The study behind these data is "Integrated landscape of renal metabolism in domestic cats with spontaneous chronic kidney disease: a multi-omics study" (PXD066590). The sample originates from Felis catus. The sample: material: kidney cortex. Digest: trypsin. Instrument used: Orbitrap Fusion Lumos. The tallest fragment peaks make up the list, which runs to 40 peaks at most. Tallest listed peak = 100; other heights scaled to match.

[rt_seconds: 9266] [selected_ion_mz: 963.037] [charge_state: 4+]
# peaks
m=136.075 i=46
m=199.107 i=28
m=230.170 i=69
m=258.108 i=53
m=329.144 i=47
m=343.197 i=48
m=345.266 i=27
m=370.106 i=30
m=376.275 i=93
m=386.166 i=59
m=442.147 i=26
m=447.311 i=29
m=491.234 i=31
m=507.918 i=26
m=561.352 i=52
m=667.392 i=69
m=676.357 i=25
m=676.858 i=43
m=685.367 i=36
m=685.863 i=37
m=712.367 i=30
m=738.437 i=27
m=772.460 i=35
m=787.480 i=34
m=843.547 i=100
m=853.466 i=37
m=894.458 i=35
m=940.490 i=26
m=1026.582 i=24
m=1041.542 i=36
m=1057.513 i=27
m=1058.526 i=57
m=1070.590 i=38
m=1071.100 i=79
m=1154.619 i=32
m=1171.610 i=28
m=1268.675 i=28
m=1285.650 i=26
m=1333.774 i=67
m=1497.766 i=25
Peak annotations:
m/z 230.170: cleaved tag
m/z 258.108: int GEA
m/z 343.197: int TAGL
m/z 376.275: y1
m/z 491.234: int PGAHQ
m/z 667.392: y11^2+
m/z 738.437: b4
m/z 772.460: y13^2+
m/z 843.547: y6
m/z 853.466: b5
m/z 940.490: b6
m/z 1041.542: b7
m/z 1070.590: y19^2+
m/z 1071.100: y19^2+ iso1
m/z 1154.619: b8
m/z 1268.675: b9
m/z 1333.774: y11
m/z 1497.766: b12
Top candidate: (+229.16)-LTFFN(+0.98)STLNTAGLVPEGEALPIPGAHQPGIVTK(+229.16) (90%)
Modified residues: a TMT 6/10/11-plex tag on the N-terminus, deamidation on N5 and a TMT 6/10/11-plex tag on K33
Molecular formula: C171[13C]8H284N40[15N]2O51
Theoretical neutral mass: 3848.1130 Da
From protein: 10-formyltetrahydrofolate dehydrogenase (ALDH1L1, A0ABI7XFW3)
Location: 242-274
Organism: Felis catus
Neutral mass: 3848.119 Da
Order not fixed by the main ion series: L1-F4, T10-G12, L13-V14, P15-L20, P21-I22, P23-Q27, P28-T32